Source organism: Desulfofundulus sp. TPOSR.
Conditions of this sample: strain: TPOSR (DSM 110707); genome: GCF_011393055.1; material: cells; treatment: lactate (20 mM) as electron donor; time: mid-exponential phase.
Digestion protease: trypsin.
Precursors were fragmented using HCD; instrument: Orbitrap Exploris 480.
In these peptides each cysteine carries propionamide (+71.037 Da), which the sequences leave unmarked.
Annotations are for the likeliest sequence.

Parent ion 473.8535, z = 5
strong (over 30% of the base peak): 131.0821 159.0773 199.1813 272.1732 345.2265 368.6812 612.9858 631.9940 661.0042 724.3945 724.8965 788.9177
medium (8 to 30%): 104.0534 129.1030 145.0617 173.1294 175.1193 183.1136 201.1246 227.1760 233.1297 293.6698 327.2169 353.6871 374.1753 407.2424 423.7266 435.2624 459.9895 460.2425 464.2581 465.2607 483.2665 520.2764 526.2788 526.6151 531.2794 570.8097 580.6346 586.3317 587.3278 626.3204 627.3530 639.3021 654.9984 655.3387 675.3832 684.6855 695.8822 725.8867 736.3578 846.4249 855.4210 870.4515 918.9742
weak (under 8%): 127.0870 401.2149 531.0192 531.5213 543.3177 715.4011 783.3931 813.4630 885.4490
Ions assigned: 175.1193 is y1+ +R, 272.1732 is y2+ +P, 401.2149 is y3+ +E, 586.3317 is y5+ +GK, 293.6698 is y5++, 885.4490 is y8+ +PSD, 570.8097 is y10++ +VR, 627.3530 is y11++ +L, 695.8822 is y12++ +H, 464.2581 is y12+++, 724.3945 is y13++ +G, 483.2665 is y13+++, 788.9177 is y14++ +E, 526.2788 is y14+++, 870.4515 is y15++ +Y, 580.6346 is y15+++, 631.9940 is y17+++ +GP, 661.0042 is y18+++ +S, 684.6855 is y19+++ +A, 227.1760 is b2+ +IL, 526.6151 is b15+++, 918.9742 is b18++ +SDG, 612.9858 is b18+++, 199.1813 is a2+, 131.0821 is int SA-CO, 145.0617 is int SG, 159.0773 is int SA, 173.1294 is int LS-CO, 183.1136 is int LS-H2O, 201.1246 is int LS, 407.2424 is int GHLV, 724.8965 is y13++ M+1
Proposed peptides:
1. ILSASGPYEGHLVRPSDGKEPR | 99%
Mods: none | Bonds covered: 17 of 21 | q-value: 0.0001